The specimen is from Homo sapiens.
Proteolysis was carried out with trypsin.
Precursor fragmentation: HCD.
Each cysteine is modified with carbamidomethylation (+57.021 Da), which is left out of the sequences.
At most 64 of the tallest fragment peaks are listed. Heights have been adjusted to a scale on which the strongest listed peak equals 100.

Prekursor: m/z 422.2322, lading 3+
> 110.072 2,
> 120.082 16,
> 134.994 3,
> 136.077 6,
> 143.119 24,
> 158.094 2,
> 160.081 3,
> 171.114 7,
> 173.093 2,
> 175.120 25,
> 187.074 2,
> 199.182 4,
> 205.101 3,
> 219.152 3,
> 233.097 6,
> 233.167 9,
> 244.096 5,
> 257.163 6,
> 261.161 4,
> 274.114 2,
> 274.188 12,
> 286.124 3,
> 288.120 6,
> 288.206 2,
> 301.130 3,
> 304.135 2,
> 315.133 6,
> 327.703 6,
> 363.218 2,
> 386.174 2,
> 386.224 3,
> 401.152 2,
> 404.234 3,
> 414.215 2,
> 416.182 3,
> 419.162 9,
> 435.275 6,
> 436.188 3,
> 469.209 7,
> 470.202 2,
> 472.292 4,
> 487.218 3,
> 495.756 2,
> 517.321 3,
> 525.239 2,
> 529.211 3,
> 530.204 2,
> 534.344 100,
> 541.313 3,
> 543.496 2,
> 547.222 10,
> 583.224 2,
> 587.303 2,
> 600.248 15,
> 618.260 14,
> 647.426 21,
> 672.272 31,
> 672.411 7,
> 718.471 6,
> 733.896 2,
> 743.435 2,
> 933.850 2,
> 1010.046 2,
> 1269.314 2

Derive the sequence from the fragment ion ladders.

The precursor has m/z 422.2322 and charge 3+, which gives a neutral mass of 1263.675 Da.

From the C-terminus, the y series, with water plus one proton (19.018) as its origin:
y1 175.120: +156.102 = R
y2 274.188: +99.068 = V
y4 534.344: +260.156 = a gap that may be F + L/I (this step gives no order)
y5 647.426: +113.082 = L/I
y6 718.471: +71.045 = A
Beyond the last y ion, up to the whole peptide (MH+): 546.21 = a gap that this step does not resolve

b series, read from the N-terminus, starting from a proton (1.007):
b2 233.097: +232.090 = a gap that may be M + T (this step gives no order)
b3 304.135: +71.038 = A
b4 419.162: +115.027 = D
b5 547.222: +128.060 = Q
b6 618.260: +71.038 = A

These steps get as far as <232.090>ADQAL<260.156>VR, leaving the gaps open. L = Leu or Ile.

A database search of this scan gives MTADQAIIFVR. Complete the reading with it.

MT weighs 232.088, for the gap of 232.090.
IF weighs 260.152, for the gap of 260.156.
Its calculated mass is 1263.665 Da, and the precursor gives 1263.675.

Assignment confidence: 0.99
Peak identities: immonium F at 120.082 | y1-NH3 at 158.094 | TA internal at 173.093 | y1 at 175.120 | AD internal at 187.074 | a2 at 205.101 | b2 at 233.097 | IF-CO internal at 233.167 | DQ internal at 244.096 | y2-NH3 at 257.163 | IF internal at 261.161 | y2 at 274.188 | b3-H2O at 286.124 | TAD internal at 288.120 | b3 at 304.135 | ADQ internal at 315.133 | b4-H2O at 401.152 | y3-NH3 at 404.234 | TADQ internal at 416.182 | b4 at 419.162 | y4-NH3 at 517.321 | b5-H2O at 529.211 | y4 at 534.344 | b5 at 547.222 | b6-H2O at 600.248 | b6 at 618.260 | y5 at 647.426 | y6 at 718.471